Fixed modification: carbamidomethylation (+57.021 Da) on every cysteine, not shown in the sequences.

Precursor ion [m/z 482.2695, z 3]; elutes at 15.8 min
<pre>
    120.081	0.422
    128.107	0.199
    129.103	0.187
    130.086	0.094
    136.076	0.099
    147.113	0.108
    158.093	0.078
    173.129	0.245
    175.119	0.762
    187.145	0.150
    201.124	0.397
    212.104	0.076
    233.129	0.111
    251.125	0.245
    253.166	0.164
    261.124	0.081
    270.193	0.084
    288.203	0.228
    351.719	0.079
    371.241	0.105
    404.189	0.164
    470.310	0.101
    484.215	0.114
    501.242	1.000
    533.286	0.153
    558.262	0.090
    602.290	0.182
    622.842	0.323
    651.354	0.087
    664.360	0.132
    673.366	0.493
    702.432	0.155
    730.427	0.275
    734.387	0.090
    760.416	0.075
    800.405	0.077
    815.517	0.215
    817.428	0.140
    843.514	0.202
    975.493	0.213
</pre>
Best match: VTLRPYLTPNDR [confident, 99%]
Modifications: none; Chemical formula: C64H105N19O19; Calculated monoisotopic mass: 1443.7834 Da; Mass error: +2.3 ppm; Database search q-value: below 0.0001; Order not shown by the fragments: L3-R4, P5-Y6, N10-D11
Annotation: Y immonium at 136.076, y1-NH3 at 158.093, a2 at 173.129, y1 at 175.119, b2 at 201.124, internal-PN at 212.104, internal-PY-CO at 233.129, y4++ at 251.125, internal-PY at 261.124, internal-LR at 270.193, internal-TLR at 371.241, y3 at 404.189, b4 at 470.310, y4-NH3 at 484.215, y4 at 501.242, y5 at 602.290, y10++ at 622.842, y11-H2O++ at 664.360, y11++ at 673.366, a6 at 702.432, b6 at 730.427, a7 at 815.517, b7 at 843.514, y8 at 975.493

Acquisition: Derived from Homo sapiens. Conditions of this sample: strain: Panc-1; material: pancreatic ductal adenocarcinoma cells; treatment: pull-down with bait Flag-PAI-1; extract: anti-Flag immunoprecipitate. Digest: trypsin. Tandem mass spectra were obtained on Q Exactive Plus by means of HCD fragmentation.